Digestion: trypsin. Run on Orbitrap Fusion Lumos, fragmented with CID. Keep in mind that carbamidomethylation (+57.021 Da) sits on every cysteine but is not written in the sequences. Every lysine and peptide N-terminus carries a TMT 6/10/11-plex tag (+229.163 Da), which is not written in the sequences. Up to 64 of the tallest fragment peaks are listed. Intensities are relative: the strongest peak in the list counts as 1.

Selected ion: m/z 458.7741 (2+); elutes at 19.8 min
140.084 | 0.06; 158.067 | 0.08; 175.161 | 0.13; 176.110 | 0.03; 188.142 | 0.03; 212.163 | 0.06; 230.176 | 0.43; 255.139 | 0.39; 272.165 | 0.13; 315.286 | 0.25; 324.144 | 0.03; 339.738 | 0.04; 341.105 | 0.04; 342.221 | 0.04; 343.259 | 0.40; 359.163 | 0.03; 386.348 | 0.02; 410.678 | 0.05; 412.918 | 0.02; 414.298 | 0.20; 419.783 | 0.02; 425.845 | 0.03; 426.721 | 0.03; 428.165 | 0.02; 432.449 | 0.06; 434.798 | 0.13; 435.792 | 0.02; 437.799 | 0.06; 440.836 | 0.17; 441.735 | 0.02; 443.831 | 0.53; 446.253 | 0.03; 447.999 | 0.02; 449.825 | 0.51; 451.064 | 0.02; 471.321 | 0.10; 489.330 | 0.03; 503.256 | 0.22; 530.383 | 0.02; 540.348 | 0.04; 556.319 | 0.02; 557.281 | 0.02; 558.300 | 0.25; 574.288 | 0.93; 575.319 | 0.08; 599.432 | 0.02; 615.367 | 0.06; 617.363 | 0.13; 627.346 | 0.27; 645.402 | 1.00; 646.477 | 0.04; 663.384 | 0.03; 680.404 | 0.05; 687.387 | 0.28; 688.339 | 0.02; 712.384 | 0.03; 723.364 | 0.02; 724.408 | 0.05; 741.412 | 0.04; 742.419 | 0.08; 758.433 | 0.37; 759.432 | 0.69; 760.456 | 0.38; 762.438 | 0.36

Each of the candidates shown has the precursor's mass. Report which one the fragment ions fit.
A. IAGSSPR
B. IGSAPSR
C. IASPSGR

Choice A, IAGSSPR. Matched b and y fragment ions: 9 for A, 3 for B and 5 for C.

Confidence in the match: probable
Close rivals: LAGSSPR - unlikely
Explained peaks for the first candidate: 272.17 -> y2 | 446.25 -> y4 | 503.26 -> y5 | 574.29 -> y6 | 343.26 -> b1 | 414.30 -> b2 | 471.32 -> b3 | 645.40 -> b5 | 742.42 -> b6 | 255.14 -> y2-NH3 | 557.28 -> y6-NH3 | 540.35 -> b4-H2O | 627.35 -> b5-H2O | 724.41 -> b6-H2O | 230.18 -> cleaved tag